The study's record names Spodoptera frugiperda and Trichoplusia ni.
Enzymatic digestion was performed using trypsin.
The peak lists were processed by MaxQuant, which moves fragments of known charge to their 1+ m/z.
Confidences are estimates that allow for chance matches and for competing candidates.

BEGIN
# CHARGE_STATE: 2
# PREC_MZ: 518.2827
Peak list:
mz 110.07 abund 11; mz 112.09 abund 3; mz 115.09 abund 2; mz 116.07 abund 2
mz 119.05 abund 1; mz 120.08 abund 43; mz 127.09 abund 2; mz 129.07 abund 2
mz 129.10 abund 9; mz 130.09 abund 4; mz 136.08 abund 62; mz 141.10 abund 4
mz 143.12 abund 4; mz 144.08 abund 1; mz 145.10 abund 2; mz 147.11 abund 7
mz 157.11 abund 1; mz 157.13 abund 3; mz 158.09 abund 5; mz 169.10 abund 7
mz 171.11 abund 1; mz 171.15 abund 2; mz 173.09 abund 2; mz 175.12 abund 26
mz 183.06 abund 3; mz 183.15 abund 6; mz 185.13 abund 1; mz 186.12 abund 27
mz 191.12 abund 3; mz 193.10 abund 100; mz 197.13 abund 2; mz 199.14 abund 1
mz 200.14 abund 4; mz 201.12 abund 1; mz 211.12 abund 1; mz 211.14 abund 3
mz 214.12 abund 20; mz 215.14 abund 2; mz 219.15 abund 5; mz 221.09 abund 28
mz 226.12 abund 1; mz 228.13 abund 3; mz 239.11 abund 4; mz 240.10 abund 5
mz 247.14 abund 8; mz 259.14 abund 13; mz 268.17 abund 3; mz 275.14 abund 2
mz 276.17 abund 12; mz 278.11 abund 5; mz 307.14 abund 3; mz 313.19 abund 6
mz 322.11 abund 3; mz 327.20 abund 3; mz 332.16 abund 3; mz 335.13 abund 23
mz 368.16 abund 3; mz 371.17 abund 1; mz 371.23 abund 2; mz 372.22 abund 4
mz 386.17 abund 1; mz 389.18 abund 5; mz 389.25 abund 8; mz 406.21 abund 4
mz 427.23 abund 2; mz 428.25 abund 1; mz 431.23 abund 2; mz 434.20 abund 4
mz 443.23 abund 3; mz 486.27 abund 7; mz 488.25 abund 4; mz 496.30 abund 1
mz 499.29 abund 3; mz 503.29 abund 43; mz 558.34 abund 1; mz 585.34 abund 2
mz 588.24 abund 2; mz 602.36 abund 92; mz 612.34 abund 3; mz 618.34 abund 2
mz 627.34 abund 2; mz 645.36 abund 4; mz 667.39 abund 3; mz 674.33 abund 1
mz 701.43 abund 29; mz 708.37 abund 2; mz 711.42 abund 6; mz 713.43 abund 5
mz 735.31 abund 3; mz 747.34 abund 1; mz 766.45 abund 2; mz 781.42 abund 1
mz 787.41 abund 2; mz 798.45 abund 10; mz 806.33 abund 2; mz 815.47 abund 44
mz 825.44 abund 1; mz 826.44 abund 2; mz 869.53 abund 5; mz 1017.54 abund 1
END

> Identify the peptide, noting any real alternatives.
GYNVVNITR
Estimated confidence: 0.99
Competing matches: none close

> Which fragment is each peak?
193.10 a(2) | 602.36 y(5) | 136.08 Imm-Y | 815.47 y(7) | 503.29 y(4) | 701.43 y(6) | 221.09 b(2) | 186.12 int NV-CO | 175.12 y(1) | 335.13 b(3) | 214.12 int NV | 259.14 y(2)-NH3 | 276.17 y(2) | 798.45 y(7)-NH3 | 389.25 y(3) | 486.27 y(4)-NH3 | 313.19 int NVV | 278.11 int YN | 158.09 y(1)-NH3 | 372.22 y(3)-NH3 | 434.20 b(4) | 406.21 a(4) | 200.14 int NI-CO | 228.13 int NI | 307.14 a(3) | 112.09 Imm-R-NH3 | 327.20 int VNI | 585.34 y(5)-NH3 | 215.14 int IT | 197.13 int IT-H2O | 427.23 int NVVN | 171.15 int VV-CO | 157.11 y(1)-H2O | 428.25 int VNIT | 199.14 int VV